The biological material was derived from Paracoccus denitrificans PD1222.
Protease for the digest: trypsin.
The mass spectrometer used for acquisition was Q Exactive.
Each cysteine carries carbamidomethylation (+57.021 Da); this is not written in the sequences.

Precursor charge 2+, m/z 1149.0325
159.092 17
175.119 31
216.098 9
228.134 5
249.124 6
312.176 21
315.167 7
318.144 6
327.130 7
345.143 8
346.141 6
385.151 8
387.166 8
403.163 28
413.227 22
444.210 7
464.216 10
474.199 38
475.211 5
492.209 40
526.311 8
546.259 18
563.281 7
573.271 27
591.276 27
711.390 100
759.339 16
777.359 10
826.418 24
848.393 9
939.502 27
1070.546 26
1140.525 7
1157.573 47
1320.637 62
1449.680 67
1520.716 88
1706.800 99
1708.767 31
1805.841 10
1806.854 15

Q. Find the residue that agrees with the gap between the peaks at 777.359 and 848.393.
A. The peaks are 71.034 apart, matching alanine (A) with residue mass 71.037.

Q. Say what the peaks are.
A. y1 (175.119), y2 (312.176), y3 (413.227), y4 (526.311), y6 (711.390), y7 (826.418), y8 (939.502), y9 (1070.546), y10 (1157.573), y11 (1320.637), y12 (1449.680), y13 (1520.716), y14 (1706.800), b5 (492.209), b6 (591.276), b7 (777.359), b8 (848.393), b3-H2O (346.141), b4-H2O (403.163), b5-H2O (474.199), b6-H2O (573.271), b7-H2O (759.339), a2 (249.124), a5 (464.216), a6 (563.281), prec-NH3++ (1140.525), internal SGA (216.098), internal GAV (228.134), internal SGAV (315.167), internal WAE (387.166), imm(W) (159.092)

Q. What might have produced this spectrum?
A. EFSGAVWAEYSMLDGQLTHR
Confidence in the match: very high

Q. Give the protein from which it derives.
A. TonB-dependent receptor (Pden_1368, A1B1S5), residues 270 to 289.

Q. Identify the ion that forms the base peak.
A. At m/z 711.390: y6, corresponding to the last 6 residues (GQLTHR), charge 1+.

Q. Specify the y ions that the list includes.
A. y1, y2, y3, y4, y6, y7, y8, y9, y10, y11, y12, y13 and y14.

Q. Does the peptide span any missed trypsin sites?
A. No, none.